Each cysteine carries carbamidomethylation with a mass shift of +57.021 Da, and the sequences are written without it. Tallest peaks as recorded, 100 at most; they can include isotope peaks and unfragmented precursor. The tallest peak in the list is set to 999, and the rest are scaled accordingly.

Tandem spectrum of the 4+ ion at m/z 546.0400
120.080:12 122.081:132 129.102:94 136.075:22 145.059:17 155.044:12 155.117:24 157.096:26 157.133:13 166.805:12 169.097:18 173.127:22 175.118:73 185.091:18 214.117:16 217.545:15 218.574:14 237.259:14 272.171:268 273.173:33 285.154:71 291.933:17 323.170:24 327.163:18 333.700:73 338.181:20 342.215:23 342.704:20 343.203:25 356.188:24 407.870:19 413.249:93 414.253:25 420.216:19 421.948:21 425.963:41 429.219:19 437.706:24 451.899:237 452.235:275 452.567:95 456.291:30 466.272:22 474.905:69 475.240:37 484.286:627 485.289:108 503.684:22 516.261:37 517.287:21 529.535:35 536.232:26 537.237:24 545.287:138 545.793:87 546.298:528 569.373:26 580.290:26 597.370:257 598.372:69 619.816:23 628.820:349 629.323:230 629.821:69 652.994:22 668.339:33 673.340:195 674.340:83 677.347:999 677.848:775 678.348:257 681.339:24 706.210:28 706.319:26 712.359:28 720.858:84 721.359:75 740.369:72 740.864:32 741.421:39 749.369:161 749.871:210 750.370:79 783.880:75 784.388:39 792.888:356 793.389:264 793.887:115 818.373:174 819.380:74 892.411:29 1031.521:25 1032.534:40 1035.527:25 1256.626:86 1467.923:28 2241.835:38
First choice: KAAAAALSGSPPQTEKPTHYR
Certainty: almost certain
Modifications: none
Calculated monoisotopic mass: 2180.1338 Da
Intensity explained: 75%
Cleavages seen: 13 of 20
Protein: Putative E3 ubiquitin-protein ligase UNKL (UNKL, Q9H9P5)
Organism: Homo sapiens
Annotated peaks: immonium Y at 136.075, int. SG at 145.059, int. SP-CO at 157.096, y(1) at 175.118, int. SP at 185.091, int. AAA at 214.117, int. AAAA at 285.154, int. PPQ at 323.170, int. PQT at 327.163, b(8)-H2O^2 at 333.700, y(2) at 338.181, b(4) at 342.215, b(8)^2 at 342.704, b(5) at 413.249, b(5) iso1 at 414.253, y(11)^3 at 451.899, y(11)^3 iso1 at 452.235, y(11)^3 iso2 at 452.567, a(6) at 456.291, b(6)-H2O at 466.272, b(6) at 484.286, b(6) iso1 at 485.289, y(8)^2 at 516.261, a(7) at 569.373, y(9)^2 at 580.290, b(7) at 597.370, b(7) iso1 at 598.372, y(10)-H2O^2 at 619.816, y(10)^2 at 628.820, y(10)^2 iso1 at 629.323, y(10)^2 iso2 at 629.821, y(11)-H2O^2 at 668.339, y(5) at 673.340, y(5) iso1 at 674.340, y(11)^2 at 677.347, y(11)^2 iso1 at 677.848, y(11)^2 iso2 at 678.348, y(12)^2 at 720.858, y(12)^2 iso1 at 721.359, y(13)-H2O^2 at 740.369, y(13)-H2O^2 iso1 at 740.864, b(9) at 741.421, y(13)^2 at 749.369, y(13)^2 iso1 at 749.871, y(13)^2 iso2 at 750.370, y(14)-H2O^2 at 783.880, y(14)-H2O^2 iso1 at 784.388, y(14)^2 at 792.888, y(14)^2 iso1 at 793.389, y(14)^2 iso2 at 793.887, y(8) at 1031.521, y(10) at 1256.626

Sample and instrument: organism=Homo sapiens. Dissociation method: HCD.